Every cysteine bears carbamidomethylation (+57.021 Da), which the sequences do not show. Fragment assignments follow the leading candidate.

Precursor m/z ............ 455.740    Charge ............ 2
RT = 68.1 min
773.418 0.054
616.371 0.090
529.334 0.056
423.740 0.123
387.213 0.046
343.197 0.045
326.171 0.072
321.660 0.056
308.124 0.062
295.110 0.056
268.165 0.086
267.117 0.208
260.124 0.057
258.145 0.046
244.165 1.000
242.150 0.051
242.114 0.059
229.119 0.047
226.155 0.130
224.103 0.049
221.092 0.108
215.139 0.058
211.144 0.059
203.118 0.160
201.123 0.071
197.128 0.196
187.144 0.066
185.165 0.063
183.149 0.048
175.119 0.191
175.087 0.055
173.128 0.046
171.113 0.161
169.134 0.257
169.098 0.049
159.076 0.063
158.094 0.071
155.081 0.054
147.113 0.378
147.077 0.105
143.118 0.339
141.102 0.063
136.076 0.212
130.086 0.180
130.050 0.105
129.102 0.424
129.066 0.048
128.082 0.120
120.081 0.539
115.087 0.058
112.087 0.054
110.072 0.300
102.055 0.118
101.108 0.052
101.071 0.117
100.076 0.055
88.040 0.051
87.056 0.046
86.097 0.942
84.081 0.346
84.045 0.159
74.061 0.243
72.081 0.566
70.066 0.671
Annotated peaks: 147.113 y1 +K, 244.165 y2 +P, 529.334 y5 +ATL, 616.371 y6 +S, 295.110 b2 +M(+15.99)F, 129.102 y1-18, 130.086 y1-17, 226.155 y2-18, 267.117 a2, 423.740 parent-64^2, 242.114 int(SAT-18), 260.124 int(SAT), 70.066 imm. P, 74.061 imm. T, 84.081 imm. K-17, 86.097 imm. L/I, 101.108 imm. K, 120.081 imm. F
Top candidate: M(+15.99)FSATLPK 0.98
Modified residues: oxidation on M1
Calculated mass: 909.4630 Da
Protein match: Spliceosome RNA helicase DDX39B homolog (hel-1, Q18212)
Protein positions: 222-229
Residues the ladder does not order: M1-F2, A4-L6

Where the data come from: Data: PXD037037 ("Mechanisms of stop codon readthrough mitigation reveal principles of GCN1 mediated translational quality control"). Species listed for the study: Caenorhabditis elegans and Homo sapiens. Protease: trypsin. Tandem mass spectra were obtained on Q Exactive HF by means of HCD fragmentation.